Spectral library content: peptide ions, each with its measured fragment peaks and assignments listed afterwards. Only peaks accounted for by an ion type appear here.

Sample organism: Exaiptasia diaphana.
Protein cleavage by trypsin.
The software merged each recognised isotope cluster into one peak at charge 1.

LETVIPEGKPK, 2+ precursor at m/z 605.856
- 129.103 | 69 y(1)-H2O
- 147.113 | 11 y(1)
- 215.139 | 38 a(2)
- 226.155 | 10 y(2)-H2O
- 243.134 | 31 b(2)
- 244.166 | 29 y(2)
- 284.125 | 22 internal PEG
- 326.172 | 34 b(3)-H2O
- 344.182 | 22 b(3)
- 412.220 | 78 internal PEGK
- 425.240 | 14 b(4)-H2O
- 429.282 | 14 y(4)
- 655.379 | 100 y(6)
- 768.459 | 16 y(7)
- 968.581 | 9 y(9)
P(correct): 99%

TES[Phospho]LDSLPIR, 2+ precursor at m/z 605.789
- 203.101 | 87 a(2)
- 231.099 | 100 b(2)
- 300.120 | 43 b(3)-H3PO4
- 385.255 | 74 y(3)
- 585.371 | 52 y(5)
- 700.404 | 50 y(6)
- 882.504 | 97 y(8)-H3PO4
- 980.473 | 61 y(8)
P(correct): 99%

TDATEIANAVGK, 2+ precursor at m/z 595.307
- 129.103 | 54 y(1)-H2O
- 130.086 | 6 y(1)-NH3
- 147.113 | 8 y(1)
- 171.113 | 10 internal AV
- 186.088 | 10 internal AN
- 189.088 | 46 a(2)
- 204.135 | 52 y(2)
- 217.082 | 100 b(2)
- 257.126 | 11 internal ANA
- 270.109 | 12 b(3)-H2O
- 288.119 | 22 b(3)
- 303.203 | 14 y(3)
- 370.209 | 19 internal IANA
- 417.163 | 7 internal DATE
- 488.284 | 22 y(5)
- 559.318 | 21 y(6)
- 672.407 | 23 y(7)
- 801.449 | 16 y(8)
P(correct): 99%

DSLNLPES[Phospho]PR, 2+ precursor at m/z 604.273
- 173.129 | 5 internal SL-CO
- 175.072 | 9 a(2)
- 175.120 | 8 y(1)
- 183.114 | 5 internal SL-H2O
- 185.057 | 5 b(2)-H2O
- 200.140 | 7 internal LN-CO
- 201.124 | 9 internal SL
- 203.067 | 12 b(2)
- 228.135 | 19 internal LN
- 255.146 | 2 y(2)-NH3
- 272.173 | 45 y(2)
- 298.141 | 21 b(3)-H2O
- 316.151 | 5 b(3)
- 333.137 | 3 y(5)++
- 341.194 | 8 y(3)-H3PO4
- 412.184 | 3 b(4)-H2O
- 413.167 | 3 b(4)-NH3
- 430.194 | 5 b(4)
- 470.237 | 8 y(4)-H3PO4
- 543.280 | 4 b(5)
- 567.290 | 100 y(5)-H3PO4
- 665.268 | 21 y(5)
- 680.375 | 22 y(6)-H3PO4
- 794.417 | 36 y(7)-H3PO4
- 875.369 | 2 y(7)-NH3
- 892.396 | 3 y(7)
- 907.500 | 1 y(8)-H3PO4
P(correct): 99%

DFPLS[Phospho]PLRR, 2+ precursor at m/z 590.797
- 175.119 | 7 y(1)
- 235.107 | 12 a(2)
- 263.101 | 2 b(2)
- 541.354 | 5 y(4)
- 582.290 | 2 precursor-NH3++
- 820.515 | 60 y(7)-H3PO4
- 918.492 | 30 y(7)
- 967.583 | 100 y(8)-H3PO4
- 1065.569 | 18 y(8)
- 1180.586 | 26 precursor
P(correct): 99%

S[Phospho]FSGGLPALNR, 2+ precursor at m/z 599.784
- 120.081 | 17 imm F
- 175.120 | 11 y(1)
- 272.136 | 6 y(2)-NH3
- 304.129 | 4 b(3)-H3PO4
- 315.074 | 3 b(2)
- 402.246 | 3 y(3)
- 418.172 | 12 b(5)-H3PO4
- 531.258 | 5 b(6)-H3PO4
- 550.798 | 4 precursor-H3PO4++
- 553.310 | 3 y(5)-NH3
- 570.337 | 100 y(5)
- 683.422 | 5 y(6)
- 740.439 | 12 y(7)
- 797.461 | 24 y(8)
- 884.494 | 20 y(9)
P(correct): 99%